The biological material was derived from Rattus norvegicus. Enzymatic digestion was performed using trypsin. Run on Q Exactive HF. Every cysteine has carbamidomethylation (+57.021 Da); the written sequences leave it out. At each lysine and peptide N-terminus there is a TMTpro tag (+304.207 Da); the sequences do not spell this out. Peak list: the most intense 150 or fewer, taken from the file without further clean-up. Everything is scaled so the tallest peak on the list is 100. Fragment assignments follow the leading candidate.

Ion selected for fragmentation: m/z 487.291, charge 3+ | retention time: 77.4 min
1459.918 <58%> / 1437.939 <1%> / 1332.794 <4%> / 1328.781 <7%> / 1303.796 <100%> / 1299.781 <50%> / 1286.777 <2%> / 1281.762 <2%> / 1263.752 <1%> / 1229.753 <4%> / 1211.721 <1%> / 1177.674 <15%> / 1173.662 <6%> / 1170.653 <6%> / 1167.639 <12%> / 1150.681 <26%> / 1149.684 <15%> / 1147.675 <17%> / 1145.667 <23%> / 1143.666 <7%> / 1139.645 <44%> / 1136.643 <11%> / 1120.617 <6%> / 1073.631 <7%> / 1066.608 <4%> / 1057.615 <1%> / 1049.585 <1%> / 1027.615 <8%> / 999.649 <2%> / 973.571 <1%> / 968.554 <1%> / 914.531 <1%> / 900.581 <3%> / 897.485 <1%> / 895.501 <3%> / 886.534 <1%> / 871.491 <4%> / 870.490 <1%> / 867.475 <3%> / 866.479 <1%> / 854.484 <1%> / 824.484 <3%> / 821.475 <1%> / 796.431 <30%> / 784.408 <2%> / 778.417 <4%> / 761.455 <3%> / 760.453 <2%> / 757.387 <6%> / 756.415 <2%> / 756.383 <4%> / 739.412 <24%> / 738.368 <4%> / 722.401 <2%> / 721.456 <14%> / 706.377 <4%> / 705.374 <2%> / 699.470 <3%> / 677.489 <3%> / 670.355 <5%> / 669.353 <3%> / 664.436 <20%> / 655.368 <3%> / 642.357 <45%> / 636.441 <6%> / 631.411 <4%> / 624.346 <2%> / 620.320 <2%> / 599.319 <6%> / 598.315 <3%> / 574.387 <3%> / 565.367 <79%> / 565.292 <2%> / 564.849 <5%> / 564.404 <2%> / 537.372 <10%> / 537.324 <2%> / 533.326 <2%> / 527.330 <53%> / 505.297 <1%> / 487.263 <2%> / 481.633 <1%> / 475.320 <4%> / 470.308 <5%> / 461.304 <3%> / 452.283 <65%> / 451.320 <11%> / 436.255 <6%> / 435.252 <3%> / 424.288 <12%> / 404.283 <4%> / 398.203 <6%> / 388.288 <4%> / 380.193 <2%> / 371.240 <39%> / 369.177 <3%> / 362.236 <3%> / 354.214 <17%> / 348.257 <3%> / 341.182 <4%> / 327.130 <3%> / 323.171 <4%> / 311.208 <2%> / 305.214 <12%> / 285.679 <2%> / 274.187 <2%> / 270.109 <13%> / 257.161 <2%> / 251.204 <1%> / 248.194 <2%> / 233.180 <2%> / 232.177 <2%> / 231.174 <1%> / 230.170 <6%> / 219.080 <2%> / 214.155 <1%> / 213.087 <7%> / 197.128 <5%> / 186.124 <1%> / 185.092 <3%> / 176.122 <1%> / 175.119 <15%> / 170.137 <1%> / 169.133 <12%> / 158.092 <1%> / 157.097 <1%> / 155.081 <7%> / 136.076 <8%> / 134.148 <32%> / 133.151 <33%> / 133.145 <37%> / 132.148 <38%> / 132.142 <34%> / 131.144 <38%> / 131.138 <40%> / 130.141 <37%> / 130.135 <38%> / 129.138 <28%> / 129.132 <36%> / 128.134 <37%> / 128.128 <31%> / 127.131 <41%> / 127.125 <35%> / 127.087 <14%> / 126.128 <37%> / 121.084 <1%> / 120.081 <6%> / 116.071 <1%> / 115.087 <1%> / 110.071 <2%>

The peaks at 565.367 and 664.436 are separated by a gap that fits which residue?
The gap comes to 99.069. The residue that fits is valine (V), residue mass 99.068.

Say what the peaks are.
175.119 [y1 +R]; 274.187 [y2 +V]; 371.240 [y3 +P]; 186.124 [y3++]; 470.308 [y4 +V]; 527.330 [y5 +G]; 642.357 [y6 +D]; 739.412 [y7 +P]; 796.431 [y8 +G]; 895.501 [y9 +V]; 452.283 [b1 +F]; 565.367 [b2 +L]; 664.436 [b3 +V]; 721.456 [b4 +G]; 158.092 [y1-NH3]; 257.161 [y2-NH3]; 354.214 [y3-NH3]; 624.346 [y6-H2O]; 778.417 [y8-H2O]; 424.288 [a1]; 537.372 [a2]; 636.441 [a3]; 127.087 [internal GP-CO]; 155.081 [internal GP]; 157.097 [internal VG]; 169.133 [internal VP-CO]; 185.092 [internal PD-CO]; 197.128 [internal VP]; 213.087 [internal PD]; 270.109 [internal GPD]; 327.130 [internal GPDG]; 369.177 [internal VGPD]; 120.081 [imm F]; 305.214 [whole tag]; 126.128 [reporter ion]; 127.125 [reporter ion]; 127.131 [reporter ion]; 128.128 [reporter ion]; 128.134 [reporter ion]; 129.132 [reporter ion]; 129.138 [reporter ion]; 130.135 [reporter ion]; 130.141 [reporter ion]; 131.138 [reporter ion]; 131.144 [reporter ion]; 132.142 [reporter ion]; 132.148 [reporter ion]; 133.145 [reporter ion]; 133.151 [reporter ion]; 134.148 [reporter ion]; 121.084 [imm F M+1]; 170.137 [internal VP-CO M+1]; 176.122 [y1 M+1]

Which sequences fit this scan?
FLVGPDGVPVR
Estimated confidence: 99%

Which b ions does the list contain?
b1, b2, b3 and b4.